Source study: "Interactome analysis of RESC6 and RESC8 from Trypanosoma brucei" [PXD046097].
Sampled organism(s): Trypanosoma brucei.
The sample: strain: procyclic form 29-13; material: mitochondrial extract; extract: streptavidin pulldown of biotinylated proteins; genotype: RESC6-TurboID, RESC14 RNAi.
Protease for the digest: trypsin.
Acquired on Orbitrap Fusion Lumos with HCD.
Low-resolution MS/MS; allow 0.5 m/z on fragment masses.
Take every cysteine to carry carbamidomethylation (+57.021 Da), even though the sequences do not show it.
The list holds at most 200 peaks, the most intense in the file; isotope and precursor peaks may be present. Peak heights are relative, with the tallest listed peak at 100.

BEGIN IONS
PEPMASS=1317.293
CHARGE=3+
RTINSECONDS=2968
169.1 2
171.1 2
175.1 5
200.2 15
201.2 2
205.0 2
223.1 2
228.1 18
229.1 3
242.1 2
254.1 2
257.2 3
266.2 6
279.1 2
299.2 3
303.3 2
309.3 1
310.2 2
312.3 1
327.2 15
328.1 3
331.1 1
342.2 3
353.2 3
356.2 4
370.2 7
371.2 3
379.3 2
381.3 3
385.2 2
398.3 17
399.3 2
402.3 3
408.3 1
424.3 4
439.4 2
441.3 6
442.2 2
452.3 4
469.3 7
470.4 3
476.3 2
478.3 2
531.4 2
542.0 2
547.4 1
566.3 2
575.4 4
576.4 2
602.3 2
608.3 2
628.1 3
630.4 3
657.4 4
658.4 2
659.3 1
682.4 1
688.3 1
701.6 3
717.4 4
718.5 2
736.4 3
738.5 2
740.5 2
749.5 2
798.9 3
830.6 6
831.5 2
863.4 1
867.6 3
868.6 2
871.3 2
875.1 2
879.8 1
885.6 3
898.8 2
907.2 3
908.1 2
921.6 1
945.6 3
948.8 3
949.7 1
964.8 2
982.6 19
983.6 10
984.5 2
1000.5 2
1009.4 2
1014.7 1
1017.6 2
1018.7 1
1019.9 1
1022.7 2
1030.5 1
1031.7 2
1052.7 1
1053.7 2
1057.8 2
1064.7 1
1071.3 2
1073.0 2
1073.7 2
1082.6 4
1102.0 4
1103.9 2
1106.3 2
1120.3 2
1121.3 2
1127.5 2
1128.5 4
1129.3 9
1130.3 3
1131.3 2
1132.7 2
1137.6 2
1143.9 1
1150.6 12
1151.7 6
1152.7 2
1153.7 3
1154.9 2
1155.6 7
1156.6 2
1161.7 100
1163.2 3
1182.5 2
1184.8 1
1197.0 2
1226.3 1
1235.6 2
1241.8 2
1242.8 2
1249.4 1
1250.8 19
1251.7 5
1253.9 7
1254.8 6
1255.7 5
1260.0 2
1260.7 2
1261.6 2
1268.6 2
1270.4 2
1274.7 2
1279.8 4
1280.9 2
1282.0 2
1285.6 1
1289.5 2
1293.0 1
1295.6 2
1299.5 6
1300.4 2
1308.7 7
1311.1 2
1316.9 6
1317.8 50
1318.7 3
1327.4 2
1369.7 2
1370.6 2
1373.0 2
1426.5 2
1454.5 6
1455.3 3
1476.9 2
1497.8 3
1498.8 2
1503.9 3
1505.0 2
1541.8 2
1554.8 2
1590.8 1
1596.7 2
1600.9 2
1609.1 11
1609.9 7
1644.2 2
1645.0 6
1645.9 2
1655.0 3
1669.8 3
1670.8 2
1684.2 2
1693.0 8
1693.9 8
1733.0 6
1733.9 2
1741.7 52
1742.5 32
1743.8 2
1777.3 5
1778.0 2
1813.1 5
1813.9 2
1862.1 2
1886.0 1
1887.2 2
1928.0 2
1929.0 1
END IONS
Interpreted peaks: 175.1 y1, 303.3 y2, 402.3 y3, 531.4 y4, 630.4 y5, 701.6 y6, 830.6 y7, 1082.6 y9, 1153.7 y10, 1369.7 y12, 1497.8 y13, 1928.0 y17, 1102.0 y19++, 1250.8 y22++, 1609.1 y28++, 1129.3 y30+++, 1741.7 y31++, 228.1 b2, 327.2 b3, 398.3 b4, 469.3 b5, 566.3 b6, 381.3 b4-NH3, 452.3 b5-NH3, 717.4 b8-NH3, 200.2 a2, 299.2 a3, 399.3 b4 13C, 718.5 b8-NH3 13C, 1370.6 y12 13C, 1498.8 y13 13C, 1929.0 y17 13C
Best candidate: NIVAAPPAPLVYEDPAECDDSEVQDTAHDEAVEVKR
Probability: 0.99
Mods: only the fixed ones; Matched intensity: 27%; Bonds covered: 20 of 35; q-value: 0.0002; Observed mass: 3948.857 Da; Residues the ladder does not order: N1-I2, P7-A8, P9-D14, P15-E17, C18-D19, D20-V23, D25-T26, H28-D29